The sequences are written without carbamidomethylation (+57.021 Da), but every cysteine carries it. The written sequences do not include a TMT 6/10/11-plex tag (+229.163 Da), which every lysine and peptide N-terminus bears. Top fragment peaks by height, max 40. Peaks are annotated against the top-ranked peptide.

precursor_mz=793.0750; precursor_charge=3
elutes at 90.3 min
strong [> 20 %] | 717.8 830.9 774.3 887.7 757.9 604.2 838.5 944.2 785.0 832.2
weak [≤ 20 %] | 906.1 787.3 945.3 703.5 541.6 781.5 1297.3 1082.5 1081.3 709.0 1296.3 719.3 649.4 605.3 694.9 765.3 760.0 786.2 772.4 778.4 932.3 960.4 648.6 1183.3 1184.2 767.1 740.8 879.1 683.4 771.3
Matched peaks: y6 (604.2), y9 +LLN (944.2), y10 +H (1081.3), y10^2+ (541.6), y13^2+ +GNL (683.4), y14^2+ +N (740.8), b4 (785.0), b8 (1183.3), b9 +L (1296.3), b9^2+ (648.6), b11^2+ +HL (774.3), b13^2+ +LN (887.7), b4-18 (767.1), y6 isotope (605.3), y9 isotope (945.3), b8 isotope (1184.2)
Potential peptides:
#1 YNYDLNGNLHLLNPSSSAR (strong)
Formula: C101[13C]4H162N29[15N]O33
Theoretical neutral mass: 2376.2025 Da
Mass error: +0.3 ppm
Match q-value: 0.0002
Protein match: Teneurin-3 (Tenm3, Q9WTS6)
Protein positions: 2167-2185
Protein's organism: Mus musculus
Residues the ladder does not order: Y1-D4, G7-N8, L12-N13, P14-R19

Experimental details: The material is from Mus musculus. Digestion protease: trypsin. Method used for fragmentation: CID. Fragment m/z values are accurate only to about 0.5.